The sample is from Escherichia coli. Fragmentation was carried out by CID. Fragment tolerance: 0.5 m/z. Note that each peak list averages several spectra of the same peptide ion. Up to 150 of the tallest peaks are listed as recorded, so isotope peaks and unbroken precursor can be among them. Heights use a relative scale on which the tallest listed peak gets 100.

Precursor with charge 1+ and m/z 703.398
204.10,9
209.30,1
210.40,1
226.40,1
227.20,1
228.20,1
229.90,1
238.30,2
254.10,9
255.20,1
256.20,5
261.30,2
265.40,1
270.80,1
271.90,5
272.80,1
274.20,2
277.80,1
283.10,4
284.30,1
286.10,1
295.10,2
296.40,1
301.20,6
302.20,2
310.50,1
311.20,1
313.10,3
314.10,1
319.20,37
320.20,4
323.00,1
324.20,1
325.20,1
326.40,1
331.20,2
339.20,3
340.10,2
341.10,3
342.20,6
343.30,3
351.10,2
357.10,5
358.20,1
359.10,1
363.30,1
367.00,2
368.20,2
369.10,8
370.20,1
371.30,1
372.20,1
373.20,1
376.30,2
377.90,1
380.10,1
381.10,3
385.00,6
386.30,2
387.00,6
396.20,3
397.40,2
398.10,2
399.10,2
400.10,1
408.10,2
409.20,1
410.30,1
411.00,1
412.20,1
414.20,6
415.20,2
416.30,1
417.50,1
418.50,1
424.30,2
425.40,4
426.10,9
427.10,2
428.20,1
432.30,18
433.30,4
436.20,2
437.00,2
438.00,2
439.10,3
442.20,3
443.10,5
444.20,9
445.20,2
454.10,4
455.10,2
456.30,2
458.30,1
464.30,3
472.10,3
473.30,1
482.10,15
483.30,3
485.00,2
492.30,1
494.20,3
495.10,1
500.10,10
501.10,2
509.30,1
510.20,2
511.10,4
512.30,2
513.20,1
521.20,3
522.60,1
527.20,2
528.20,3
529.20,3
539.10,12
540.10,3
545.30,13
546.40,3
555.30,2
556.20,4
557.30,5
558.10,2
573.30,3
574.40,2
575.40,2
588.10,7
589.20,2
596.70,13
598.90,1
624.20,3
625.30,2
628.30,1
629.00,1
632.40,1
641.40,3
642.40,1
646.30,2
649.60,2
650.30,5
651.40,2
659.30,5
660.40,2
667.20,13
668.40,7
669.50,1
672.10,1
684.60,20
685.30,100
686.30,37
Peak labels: 204.10 is y2 +GK | 319.20 is y3 +D | 432.30 is y4 +I | 545.30 is y5 +L | 500.10 is b5 | 482.10 is b5-H2O | 539.10 is b6-H2O | 685.30 is precursor-H2O | 433.30 is y4 M+1 | 483.30 is b5-H2O M+1 | 501.10 is b5 M+1 | 540.10 is b6-H2O M+1 | 546.40 is y5 M+1
Peptide call: GTLIDGK
Confidence: confident
Mods: none
Calculated mass: 702.3912 Da
Backbone bonds with an ion: 4 of 6
Protein match: FKBP-type peptidyl-prolyl cis-trans isomerase FkpA (fkpA, P45523)
Residues: 173-179
Taxon: Escherichia coli